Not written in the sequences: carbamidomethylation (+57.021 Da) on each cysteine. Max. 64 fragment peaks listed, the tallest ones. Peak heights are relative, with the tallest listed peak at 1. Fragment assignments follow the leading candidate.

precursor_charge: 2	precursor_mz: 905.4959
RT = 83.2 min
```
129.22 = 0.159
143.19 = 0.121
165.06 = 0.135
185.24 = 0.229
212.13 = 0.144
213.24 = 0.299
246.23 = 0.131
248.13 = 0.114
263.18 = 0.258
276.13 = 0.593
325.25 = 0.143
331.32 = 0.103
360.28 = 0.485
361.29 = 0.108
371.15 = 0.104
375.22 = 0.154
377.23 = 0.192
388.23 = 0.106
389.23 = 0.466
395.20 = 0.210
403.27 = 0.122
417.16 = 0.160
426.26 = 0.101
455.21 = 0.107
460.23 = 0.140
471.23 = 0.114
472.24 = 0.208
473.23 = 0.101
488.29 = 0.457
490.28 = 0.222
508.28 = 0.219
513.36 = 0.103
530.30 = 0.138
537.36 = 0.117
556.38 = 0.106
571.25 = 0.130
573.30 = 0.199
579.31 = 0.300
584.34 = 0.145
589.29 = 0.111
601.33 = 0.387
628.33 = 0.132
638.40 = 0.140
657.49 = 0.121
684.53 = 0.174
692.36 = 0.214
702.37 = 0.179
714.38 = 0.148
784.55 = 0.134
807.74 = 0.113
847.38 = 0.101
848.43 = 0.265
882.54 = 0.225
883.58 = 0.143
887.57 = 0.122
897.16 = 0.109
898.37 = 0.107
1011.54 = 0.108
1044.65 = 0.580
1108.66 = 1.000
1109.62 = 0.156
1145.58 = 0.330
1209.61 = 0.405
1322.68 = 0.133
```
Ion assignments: 248.13 is y2 +TK, 395.20 is y3 +M(ox), 508.28 is y4 +L, 579.31 is y5 +A, 692.36 is y6 +L, 848.43 is y8 +GV, 1011.54 is y9 +Y, 1108.66 is y10 +P, 1209.61 is y11 +T, 1322.68 is y12 +L, 213.24 is b2 +LV, 360.28 is b3 +M(ox), 488.29 is b4 +Q, 601.33 is b5 +L, 702.37 is b6 +T, 377.23 is y3-H2O, 490.28 is y4-H2O, 471.23 is b4-NH3, 584.34 is b5-NH3, 185.24 is a2, 460.23 is a4, 573.30 is a5, 361.29 is b3 iso1, 1109.62 is y10 iso1
ID: LVM(ox)QLTPYGVLALM(ox)TK (prob. 0.99)
Mods: oxidation on M3 and oxidation on M14 | Theoretical neutral mass: 1808.9780 Da | Explained intensity: 48% | Bonds covered: 12 of 15 | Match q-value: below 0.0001 | Neutral mass: 1808.977 Da | Order taken from the database: L1-V2, G9-V10, T15-K16

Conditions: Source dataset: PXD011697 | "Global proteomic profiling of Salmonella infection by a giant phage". The proteins had been digested by trypsin. Acquired on Orbitrap Fusion Lumos. Expect fragment mass errors of up to 0.5 m/z.